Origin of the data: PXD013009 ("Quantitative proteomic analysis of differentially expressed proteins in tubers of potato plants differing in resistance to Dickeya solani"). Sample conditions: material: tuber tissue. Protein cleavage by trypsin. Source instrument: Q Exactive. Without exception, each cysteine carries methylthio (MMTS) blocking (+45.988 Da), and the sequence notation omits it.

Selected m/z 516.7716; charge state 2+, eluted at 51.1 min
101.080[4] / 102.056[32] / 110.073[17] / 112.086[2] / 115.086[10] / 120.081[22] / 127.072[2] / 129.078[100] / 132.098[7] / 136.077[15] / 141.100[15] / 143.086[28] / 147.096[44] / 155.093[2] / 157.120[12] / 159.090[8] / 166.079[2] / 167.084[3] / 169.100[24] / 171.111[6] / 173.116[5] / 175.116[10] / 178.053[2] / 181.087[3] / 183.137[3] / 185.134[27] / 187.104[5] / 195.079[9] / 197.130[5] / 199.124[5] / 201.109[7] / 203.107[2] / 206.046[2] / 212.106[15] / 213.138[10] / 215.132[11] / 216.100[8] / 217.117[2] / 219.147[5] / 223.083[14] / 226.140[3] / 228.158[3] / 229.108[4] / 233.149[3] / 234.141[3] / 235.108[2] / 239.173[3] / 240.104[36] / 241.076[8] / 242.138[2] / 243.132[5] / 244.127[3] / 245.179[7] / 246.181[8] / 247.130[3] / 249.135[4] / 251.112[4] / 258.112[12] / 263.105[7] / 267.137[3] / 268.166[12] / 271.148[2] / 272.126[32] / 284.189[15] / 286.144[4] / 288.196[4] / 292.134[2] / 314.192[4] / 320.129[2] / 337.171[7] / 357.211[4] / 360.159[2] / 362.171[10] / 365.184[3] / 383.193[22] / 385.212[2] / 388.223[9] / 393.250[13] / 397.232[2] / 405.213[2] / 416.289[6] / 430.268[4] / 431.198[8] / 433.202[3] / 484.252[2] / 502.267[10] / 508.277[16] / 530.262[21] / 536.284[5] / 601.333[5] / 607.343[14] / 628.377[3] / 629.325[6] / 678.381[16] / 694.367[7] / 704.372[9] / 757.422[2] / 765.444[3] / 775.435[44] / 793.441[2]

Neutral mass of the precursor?
Mass (neutral) 1031.529 Da, computed as (m/z − 1.00728) × 2.

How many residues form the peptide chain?
9 residues long.

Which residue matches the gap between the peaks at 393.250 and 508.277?
A difference of 115.027 is observed; it matches aspartate (D), residue mass 115.027.

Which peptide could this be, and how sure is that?
EQPAVDFVK - 99%

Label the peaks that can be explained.
a1+ (102.056); imm(F) (120.081); y2+ (246.181); y7++ (388.223); y3+ (393.250); y4+ (508.277); y5+ (607.343); y6+ (678.381); y7-H2O+ (757.422); y7+ (775.435)